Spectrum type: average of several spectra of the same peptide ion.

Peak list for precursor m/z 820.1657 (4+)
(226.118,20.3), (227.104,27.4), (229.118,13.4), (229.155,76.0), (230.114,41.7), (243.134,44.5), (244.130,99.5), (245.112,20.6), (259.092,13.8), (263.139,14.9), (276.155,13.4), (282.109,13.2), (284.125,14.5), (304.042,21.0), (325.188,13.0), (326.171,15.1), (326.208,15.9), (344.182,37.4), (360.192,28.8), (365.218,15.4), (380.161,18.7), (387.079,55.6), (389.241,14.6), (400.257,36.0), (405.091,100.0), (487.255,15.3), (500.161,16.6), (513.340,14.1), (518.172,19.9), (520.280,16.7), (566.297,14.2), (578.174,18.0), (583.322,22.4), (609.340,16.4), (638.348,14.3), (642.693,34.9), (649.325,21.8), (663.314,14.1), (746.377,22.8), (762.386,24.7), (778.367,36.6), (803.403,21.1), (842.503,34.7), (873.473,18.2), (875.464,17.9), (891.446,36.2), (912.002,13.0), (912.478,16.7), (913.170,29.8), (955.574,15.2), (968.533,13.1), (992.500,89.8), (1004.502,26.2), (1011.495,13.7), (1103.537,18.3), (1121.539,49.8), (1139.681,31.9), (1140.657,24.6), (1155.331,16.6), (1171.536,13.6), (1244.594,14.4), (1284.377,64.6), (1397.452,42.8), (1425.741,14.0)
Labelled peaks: 226.118 is b(3)-H2O, 229.155 is y(2)-NH3, 244.130 is b(3), 326.208 is y(3)-NH3, 400.257 is y(4), 513.340 is y(5), 842.503 is y(8), 955.574 is y(9), 1139.681 is y(11), 1425.741 is y(14)
What it could be:
1. GVSFFNSVGGN[Deamidated]VVAQVTGMGDNPSLSELIGPVK, 0.25
2. GVSFFN[Deamidated]SVGGNVVAQVTGMGDNPSLSELIGPVK, 0.25
3. GVSFFNSVGGNVVAQVTGMGDN[Deamidated]PSLSELIGPVK, 0.10

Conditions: Organism(s): Escherichia coli. Acquired with HCD fragmentation.